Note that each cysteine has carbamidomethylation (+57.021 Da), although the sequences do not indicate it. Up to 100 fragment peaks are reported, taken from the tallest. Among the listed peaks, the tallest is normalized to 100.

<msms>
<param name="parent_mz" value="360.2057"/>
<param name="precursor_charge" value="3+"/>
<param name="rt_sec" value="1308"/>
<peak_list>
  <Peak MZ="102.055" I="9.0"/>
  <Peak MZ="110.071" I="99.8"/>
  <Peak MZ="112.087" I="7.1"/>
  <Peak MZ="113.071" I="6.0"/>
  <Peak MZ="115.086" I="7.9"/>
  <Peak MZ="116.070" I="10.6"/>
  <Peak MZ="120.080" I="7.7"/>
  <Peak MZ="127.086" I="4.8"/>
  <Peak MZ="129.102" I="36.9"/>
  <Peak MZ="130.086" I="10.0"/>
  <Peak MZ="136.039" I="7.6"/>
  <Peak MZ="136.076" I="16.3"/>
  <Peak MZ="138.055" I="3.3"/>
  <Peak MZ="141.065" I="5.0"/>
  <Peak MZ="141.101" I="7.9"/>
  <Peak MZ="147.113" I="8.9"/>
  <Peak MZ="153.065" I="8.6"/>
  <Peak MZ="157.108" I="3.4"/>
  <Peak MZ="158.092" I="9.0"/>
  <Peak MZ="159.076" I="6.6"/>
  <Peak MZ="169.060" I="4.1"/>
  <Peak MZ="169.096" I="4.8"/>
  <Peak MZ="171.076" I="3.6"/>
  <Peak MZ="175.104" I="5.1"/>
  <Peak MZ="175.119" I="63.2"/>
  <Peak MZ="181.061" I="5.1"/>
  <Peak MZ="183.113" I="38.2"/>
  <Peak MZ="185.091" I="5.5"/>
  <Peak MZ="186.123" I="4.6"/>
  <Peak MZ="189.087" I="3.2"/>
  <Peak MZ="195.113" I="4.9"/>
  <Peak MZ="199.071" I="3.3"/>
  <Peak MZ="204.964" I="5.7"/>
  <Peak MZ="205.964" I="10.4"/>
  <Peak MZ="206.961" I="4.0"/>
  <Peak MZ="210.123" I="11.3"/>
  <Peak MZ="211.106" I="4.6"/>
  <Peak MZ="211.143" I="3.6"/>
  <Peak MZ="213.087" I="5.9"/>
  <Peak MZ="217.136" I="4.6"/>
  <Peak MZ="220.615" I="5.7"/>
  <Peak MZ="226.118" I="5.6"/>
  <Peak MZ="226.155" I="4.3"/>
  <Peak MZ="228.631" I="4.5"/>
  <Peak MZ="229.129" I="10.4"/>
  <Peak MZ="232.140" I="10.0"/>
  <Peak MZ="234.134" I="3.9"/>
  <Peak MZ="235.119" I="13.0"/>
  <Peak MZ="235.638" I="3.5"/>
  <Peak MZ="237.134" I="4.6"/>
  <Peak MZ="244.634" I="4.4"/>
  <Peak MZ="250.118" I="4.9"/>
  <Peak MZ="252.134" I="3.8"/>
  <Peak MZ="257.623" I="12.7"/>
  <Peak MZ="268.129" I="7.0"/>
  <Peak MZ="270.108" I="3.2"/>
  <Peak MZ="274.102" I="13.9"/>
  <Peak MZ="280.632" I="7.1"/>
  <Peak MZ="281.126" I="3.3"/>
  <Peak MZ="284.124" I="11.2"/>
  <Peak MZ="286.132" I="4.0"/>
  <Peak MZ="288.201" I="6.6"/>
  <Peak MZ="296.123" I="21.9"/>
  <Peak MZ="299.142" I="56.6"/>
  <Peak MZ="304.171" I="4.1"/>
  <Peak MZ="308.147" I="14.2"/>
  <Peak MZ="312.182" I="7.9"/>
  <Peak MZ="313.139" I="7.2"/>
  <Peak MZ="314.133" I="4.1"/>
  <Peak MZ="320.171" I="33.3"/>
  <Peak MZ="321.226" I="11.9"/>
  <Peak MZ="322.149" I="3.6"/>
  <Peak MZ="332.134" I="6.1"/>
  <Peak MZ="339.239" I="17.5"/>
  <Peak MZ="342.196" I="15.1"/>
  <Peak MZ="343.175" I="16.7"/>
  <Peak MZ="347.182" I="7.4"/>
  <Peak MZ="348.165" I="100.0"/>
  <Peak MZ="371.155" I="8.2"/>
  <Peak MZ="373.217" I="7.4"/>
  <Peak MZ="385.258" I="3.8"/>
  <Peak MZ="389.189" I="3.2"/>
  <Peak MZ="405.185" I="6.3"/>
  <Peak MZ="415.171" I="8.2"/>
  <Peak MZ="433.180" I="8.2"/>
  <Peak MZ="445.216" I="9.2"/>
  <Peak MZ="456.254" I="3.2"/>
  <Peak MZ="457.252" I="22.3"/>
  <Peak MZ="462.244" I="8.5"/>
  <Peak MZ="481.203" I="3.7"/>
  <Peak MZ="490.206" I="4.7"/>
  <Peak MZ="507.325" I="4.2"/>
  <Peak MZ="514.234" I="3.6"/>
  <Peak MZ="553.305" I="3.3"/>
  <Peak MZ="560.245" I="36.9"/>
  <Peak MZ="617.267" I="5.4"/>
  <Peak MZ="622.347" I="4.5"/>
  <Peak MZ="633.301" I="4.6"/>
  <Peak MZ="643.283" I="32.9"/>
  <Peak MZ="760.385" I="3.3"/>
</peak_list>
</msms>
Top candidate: KPLPADPQGR
P(correct): 98%
Could also be: none found
Formula: C47H79N15O14
Precursor error: +2.0 ppm
Source protein: Disintegrin and metalloproteinase domain-containing protein 15 (ADAM15, Q13444)
Protein's organism: Homo sapiens
Measured neutral mass: 1077.595 Da
Order taken from the database: K1-P2, P4-A5, P7-Q8
Peak assignments:
ion	m/z
imm R-NH3	112.087
y1-H2O	157.108
y1-NH3	158.092
y1	175.119
y4-NH3++	220.615
b2	226.155
y4++	229.129
y2	232.140
b3-H2O	321.226
b3	339.239
y3-NH3	343.175
y4	457.252
b5	507.325

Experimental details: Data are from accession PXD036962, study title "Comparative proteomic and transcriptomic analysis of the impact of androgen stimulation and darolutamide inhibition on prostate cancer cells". Source organism: Homo sapiens. Conditions of this sample: strain: VCaP; material: prostate cancer cell line. The digesting enzyme was trypsin. Instrument: Q Exactive Plus (fragmentation by HCD).